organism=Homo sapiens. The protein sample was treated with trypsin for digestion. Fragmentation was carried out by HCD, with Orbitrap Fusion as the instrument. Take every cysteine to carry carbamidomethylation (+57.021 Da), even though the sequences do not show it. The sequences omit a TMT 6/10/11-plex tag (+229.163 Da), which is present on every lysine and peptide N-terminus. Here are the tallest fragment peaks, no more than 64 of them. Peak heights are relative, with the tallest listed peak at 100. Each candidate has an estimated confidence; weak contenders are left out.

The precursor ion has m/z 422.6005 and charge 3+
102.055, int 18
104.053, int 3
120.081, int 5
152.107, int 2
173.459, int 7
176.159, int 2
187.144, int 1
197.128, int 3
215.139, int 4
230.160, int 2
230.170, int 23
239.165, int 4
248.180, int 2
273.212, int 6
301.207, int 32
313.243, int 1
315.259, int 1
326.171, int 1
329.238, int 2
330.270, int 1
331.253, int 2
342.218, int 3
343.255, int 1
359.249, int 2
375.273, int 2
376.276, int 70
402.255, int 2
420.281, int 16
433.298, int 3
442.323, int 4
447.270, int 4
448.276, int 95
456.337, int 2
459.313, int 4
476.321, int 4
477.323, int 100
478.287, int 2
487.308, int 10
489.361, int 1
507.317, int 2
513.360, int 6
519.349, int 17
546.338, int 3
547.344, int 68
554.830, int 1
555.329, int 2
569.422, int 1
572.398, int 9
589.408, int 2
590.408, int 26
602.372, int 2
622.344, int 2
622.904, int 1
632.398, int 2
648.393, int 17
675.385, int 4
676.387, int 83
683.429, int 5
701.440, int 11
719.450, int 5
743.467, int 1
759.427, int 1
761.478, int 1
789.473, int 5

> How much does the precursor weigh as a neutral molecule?
The neutral mass is 1264.780 Da, from (m/z − 1.00728) × 3.

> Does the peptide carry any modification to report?
No reportable modification.

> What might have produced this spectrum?
- AFVELTK - 0.99

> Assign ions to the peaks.
102.06	E immonium
120.08	F immonium
187.14	int. LT-CO
197.13	int. LT-H2O
215.14	int. LT
230.16	y2-H2O 2+
230.17	whole tag
239.17	y2 2+
273.21	a1
301.21	b1
359.25	y1-NH3
376.28	y1
420.28	a2
448.28	b2
459.31	y2-H2O
477.32	y2
519.35	a3
547.34	b3
572.40	y3-H2O
590.41	y3
648.39	a4
676.39	b4
701.44	y4-H2O
719.45	y4
761.48	a5
789.47	b5

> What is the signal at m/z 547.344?
The identity of the m/z 547.344 peak is b3: the first 3 residues (AFV), charge 1+.

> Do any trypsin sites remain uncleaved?
The peptide contains none.

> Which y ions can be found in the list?
y1, y2, y3 and y4.